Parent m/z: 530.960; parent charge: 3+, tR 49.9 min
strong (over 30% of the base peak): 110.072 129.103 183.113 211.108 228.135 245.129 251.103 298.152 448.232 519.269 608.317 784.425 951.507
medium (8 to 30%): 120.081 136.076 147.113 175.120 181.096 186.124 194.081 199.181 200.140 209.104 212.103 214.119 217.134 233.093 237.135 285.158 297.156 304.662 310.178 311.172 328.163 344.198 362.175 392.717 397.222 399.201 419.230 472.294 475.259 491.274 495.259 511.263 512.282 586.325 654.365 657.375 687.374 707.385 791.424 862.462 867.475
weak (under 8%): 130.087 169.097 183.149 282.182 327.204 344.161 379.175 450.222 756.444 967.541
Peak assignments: 298.152 -> y3; 397.222 -> y4; 511.263 -> y5; 608.317 -> y6; 304.662 -> y6(2+); 707.385 -> y7; 951.507 -> y9; 228.135 -> b2; 327.204 -> b3; 512.282 -> b5; 211.108 -> b2-NH3; 310.178 -> b3-NH3; 495.259 -> b5-NH3; 867.475 -> b8-NH3; 200.140 -> a2; 285.158 -> int. VNA; 311.172 -> int. VPN; 328.163 -> int. NVN; 344.198 -> int. PFV; 399.201 -> int. NVNA; 448.232 -> int. PNVH; 472.294 -> int. KPFV; 519.269 -> int. PNVHA; 654.365 -> int. PFVPNV; 110.072 -> H immonium; 120.081 -> F immonium
Assignment: LNVNAKPFVPNVHAA
Conf.: high
Close rivals: -
Modifications: none
Theoretical neutral mass: 1589.8678 Da
Species: Homo sapiens
Measured neutral mass: 1589.858 Da
Order not shown by the fragments: L1-N2, N4-A5, P7-F8, H13-A15

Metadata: The sample originates from Homo sapiens. Method used for fragmentation: HCD.